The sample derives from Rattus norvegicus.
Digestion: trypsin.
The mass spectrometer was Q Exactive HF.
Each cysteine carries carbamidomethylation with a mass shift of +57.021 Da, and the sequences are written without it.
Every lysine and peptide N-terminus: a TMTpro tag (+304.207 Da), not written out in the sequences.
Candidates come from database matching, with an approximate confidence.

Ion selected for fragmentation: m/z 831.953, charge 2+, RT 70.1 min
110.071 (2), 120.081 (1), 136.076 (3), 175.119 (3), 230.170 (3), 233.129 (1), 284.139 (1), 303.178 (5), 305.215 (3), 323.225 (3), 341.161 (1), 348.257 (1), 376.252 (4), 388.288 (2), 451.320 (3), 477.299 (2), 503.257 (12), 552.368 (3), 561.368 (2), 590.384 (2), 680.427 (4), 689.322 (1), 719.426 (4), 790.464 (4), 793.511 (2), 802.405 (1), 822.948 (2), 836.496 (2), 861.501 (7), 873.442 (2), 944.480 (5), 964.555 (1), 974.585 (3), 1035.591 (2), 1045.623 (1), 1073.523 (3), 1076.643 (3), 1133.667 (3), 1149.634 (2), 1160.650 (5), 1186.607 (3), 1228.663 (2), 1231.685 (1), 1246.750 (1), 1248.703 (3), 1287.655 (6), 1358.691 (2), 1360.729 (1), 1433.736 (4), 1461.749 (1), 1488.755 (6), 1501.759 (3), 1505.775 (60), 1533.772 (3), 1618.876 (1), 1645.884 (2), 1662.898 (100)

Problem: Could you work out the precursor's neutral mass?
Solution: The calculation (m/z − 1.00728) × 2 returns 1661.891 Da.

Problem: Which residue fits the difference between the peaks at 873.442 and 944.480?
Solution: The spacing of 71.038 matches alanine (A), whose residue mass is 71.037.

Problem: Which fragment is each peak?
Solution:
- 175.12: y1
- 303.18: y2
- 503.26: y4
- 689.32: y6
- 802.41: y7
- 873.44: y8
- 944.48: y9
- 1073.52: y10
- 1186.61: y11
- 1287.66: y12
- 376.25: b1
- 477.30: b2
- 590.38: b3
- 719.43: b4
- 790.46: b5
- 861.50: b6
- 974.59: b7
- 1045.62: b8
- 1160.65: b9
- 1231.69: b10
- 1360.73: b11
- 348.26: a1
- 822.95: parent-H2O++
- 1662.90: parent
- 305.22: whole tag

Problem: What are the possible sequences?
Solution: ATLEAAIADAEQR (secure, 99%)

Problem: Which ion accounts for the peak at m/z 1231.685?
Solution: m/z 1231.685, ion b10, the first 10 residues (ATLEAAIADA), charge 1+.

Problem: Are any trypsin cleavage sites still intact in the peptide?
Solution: No missed sites.

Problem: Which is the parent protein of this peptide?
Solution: Keratin, type II cytoskeletal 8 (Krt8, Q10758), residues 329 to 341; it is shared, with other genes numbering 1.